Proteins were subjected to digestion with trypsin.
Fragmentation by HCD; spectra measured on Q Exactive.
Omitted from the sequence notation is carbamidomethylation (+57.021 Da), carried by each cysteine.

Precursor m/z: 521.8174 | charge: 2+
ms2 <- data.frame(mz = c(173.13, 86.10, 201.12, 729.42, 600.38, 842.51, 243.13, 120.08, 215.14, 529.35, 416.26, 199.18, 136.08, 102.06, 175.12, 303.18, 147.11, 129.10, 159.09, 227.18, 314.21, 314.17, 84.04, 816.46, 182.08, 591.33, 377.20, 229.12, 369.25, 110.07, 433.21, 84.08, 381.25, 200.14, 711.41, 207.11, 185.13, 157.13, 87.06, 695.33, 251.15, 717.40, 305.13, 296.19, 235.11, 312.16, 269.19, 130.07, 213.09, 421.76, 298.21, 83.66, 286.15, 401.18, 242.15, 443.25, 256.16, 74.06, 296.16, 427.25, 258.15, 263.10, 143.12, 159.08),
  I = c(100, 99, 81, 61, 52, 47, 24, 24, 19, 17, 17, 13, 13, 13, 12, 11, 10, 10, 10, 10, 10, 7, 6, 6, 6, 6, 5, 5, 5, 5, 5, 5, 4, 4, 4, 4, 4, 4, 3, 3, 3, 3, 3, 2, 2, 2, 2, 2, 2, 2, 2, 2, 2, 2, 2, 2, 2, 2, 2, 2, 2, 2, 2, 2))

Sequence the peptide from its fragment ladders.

The precursor m/z of 521.8174 at charge 2+ translates to a neutral mass of 1041.620 Da.

Here is the y series, read from the C-terminus and starting from water plus a proton (19.018):
y1 175.12: +156.10 = R
y2 303.18: +128.06 = Q
y3 416.26: +113.08 = L/I
y4 529.35: +113.09 = L/I
y5 600.38: +71.03 = A
y6 729.42: +129.04 = E
y7 842.51: +113.09 = L/I
Last y ion to whole peptide (MH+): 200.12 = a gap (could be L/I + S, or T + V, in either order)

Here is the b series, read from the N-terminus and starting from a proton (1.007):
b2 201.12: +200.11 = a gap (could be L/I + S, or T + V, in either order)
b3 314.21: +113.09 = L/I
b4 443.25: +129.04 = E

Result: [200.11]LEALLQR, incomplete where a mass is shown. Any L could be I.

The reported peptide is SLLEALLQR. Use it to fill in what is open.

200.11 Da is SL, whose residues add up to 200.116.
Total: 1041.618 Da calculated, 1041.620 Da from the precursor.

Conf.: 99%
Assigned peaks:
mz,ion
175.12,y1
303.18,y2
416.26,y3
529.35,y4
600.38,y5
729.42,y6
842.51,y7
421.76,y7(2+)
201.12,b2
314.21,b3
443.25,b4
286.15,y2-NH3
711.41,y6-H2O
296.19,b3-H2O
173.13,a2
157.13,AL-CO internal
185.13,AL internal
199.18,LL-CO internal
215.14,LE-CO internal
227.18,LL internal
242.15,LQ internal
243.13,LE internal
296.16,LEA-H2O internal
298.21,ALL internal
314.17,LEA internal
427.25,LLEA internal
84.04,imm. E-H2O
86.10,imm. L/I
102.06,imm. E